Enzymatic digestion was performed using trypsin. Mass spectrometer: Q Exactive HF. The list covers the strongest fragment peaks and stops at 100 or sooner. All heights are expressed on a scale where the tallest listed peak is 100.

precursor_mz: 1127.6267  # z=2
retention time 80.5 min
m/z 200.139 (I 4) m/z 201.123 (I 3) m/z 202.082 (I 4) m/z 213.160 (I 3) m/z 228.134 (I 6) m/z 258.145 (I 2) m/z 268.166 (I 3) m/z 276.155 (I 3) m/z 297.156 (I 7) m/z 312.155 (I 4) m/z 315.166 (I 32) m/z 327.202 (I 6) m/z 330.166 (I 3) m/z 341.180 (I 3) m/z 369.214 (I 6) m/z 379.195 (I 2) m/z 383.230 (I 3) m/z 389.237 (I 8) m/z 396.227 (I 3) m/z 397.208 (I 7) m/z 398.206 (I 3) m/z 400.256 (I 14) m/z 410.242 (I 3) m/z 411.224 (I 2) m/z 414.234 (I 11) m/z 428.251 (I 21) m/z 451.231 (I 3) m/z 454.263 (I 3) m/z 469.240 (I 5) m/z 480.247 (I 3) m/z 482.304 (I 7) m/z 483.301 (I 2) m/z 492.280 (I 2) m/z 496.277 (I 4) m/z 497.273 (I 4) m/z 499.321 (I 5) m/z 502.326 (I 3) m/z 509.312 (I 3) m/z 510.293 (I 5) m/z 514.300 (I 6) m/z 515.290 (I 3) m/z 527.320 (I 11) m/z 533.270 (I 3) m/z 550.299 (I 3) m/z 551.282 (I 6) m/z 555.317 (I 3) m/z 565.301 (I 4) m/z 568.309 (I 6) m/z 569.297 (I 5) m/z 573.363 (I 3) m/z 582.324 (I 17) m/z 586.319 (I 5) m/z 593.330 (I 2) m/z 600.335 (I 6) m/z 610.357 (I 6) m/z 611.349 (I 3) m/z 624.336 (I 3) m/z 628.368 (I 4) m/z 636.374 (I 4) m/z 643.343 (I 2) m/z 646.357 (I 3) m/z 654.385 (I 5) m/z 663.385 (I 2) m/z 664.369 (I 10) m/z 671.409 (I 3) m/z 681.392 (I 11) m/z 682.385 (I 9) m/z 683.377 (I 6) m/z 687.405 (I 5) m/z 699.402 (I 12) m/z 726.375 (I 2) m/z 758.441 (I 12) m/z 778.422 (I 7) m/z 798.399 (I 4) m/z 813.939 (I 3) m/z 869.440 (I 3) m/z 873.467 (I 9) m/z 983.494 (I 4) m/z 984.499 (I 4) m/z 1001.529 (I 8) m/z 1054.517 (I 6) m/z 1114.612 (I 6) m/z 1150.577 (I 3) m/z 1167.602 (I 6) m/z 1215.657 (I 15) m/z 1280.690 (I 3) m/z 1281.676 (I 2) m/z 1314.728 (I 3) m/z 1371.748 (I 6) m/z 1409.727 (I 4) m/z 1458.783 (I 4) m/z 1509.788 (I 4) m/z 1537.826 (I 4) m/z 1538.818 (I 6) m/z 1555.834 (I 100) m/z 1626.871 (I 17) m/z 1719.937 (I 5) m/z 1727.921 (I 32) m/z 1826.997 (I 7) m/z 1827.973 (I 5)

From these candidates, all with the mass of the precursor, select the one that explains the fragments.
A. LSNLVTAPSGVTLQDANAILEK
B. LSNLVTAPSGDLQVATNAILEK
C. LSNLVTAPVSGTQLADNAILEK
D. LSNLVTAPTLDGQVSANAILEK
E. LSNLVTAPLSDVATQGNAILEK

Answer: A, LSNLVTAPSGVTLQDANAILEK.

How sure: fairly confident
Interpreted peaks: [(276.155, "y(2)+"), (389.237, "y(3)+"), (502.326, "y(4)+"), (573.363, "y(5)+"), (687.405, "y(6)+"), (758.441, "y(7)+"), (873.467, "y(8)+"), (1001.529, "y(9)+"), (1114.612, "y(10)+"), (1215.657, "y(11)+"), (1314.728, "y(12)+"), (1371.748, "y(13)+"), (1458.783, "y(14)+"), (1555.834, "y(15)+"), (778.422, "y(15)++"), (1626.871, "y(16)+"), (813.939, "y(16)++"), (1727.921, "y(17)+"), (1826.997, "y(18)+"), (201.123, "b(2)+"), (315.166, "b(3)+"), (428.251, "b(4)+"), (527.320, "b(5)+"), (628.368, "b(6)+"), (699.402, "b(7)+"), (258.145, "y(2)-H2O+"), (984.499, "y(9)-NH3+"), (1537.826, "y(15)-H2O+"), (1538.818, "y(15)-NH3+"), (297.156, "b(3)-H2O+"), (410.242, "b(4)-H2O+"), (411.224, "b(4)-NH3+"), (509.312, "b(5)-H2O+"), (510.293, "b(5)-NH3+"), (610.357, "b(6)-H2O+"), (681.392, "b(7)-H2O+"), (682.385, "b(7)-NH3+"), (400.256, "a(4)+"), (499.321, "a(5)+"), (671.409, "a(7)+"), (200.139, "int NL-CO"), (202.082, "int SN"), (213.160, "int LV"), (228.134, "int NL"), (327.202, "int NLV"), (341.180, "int PSGV"), (369.214, "int VTAP"), (414.234, "int SNLV"), (555.317, "int PSGVTL")]